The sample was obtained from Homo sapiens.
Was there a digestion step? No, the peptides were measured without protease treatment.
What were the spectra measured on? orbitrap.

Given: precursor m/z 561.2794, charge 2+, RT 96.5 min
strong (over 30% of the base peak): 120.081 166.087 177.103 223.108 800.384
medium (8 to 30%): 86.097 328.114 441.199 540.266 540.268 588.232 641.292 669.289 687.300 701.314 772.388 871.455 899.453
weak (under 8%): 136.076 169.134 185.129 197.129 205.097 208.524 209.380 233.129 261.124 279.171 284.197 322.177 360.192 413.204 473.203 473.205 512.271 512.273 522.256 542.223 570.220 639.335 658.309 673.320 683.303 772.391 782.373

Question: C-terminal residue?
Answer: Phenylalanine (F)

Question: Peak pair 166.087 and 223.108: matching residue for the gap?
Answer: Taking the difference yields 57.021, in agreement with glycine (G), residue mass 57.021.

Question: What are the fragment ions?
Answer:
166.09,y1 +F
223.11,y2 +G
322.18,y3 +V
197.13,b2 +VP
360.19,b3 +Y
687.30,b6 +PDD
800.38,b7 +L
899.45,b8 +V
205.10,y2-H2O
669.29,b6-H2O
782.37,b7-H2O
169.13,a2
772.39,a7
871.46,a8
233.13,int. PY-CO
261.12,int. PY
328.11,int. PDD
441.20,int. PDDL
473.21,int. PYPD
540.27,int. PDDLV
588.23,int. PYPDD
701.31,int. PYPDDL
86.10,imm. L/I
120.08,imm. F
136.08,imm. Y

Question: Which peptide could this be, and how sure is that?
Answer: VPYPDDLVGF [high]

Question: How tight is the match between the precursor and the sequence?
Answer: Calculation gives m/z 561.2793, hence an error of +0.2 ppm.

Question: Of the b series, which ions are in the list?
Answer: b2, b3, b6, b7 and b8.

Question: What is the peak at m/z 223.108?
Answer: That peak, m/z 223.108, is y2: the last 2 residues (GF), charge 1+.

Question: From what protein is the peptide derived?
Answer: Superkiller complex protein 2 (SKIC2, Q15477), residues 895 to 904.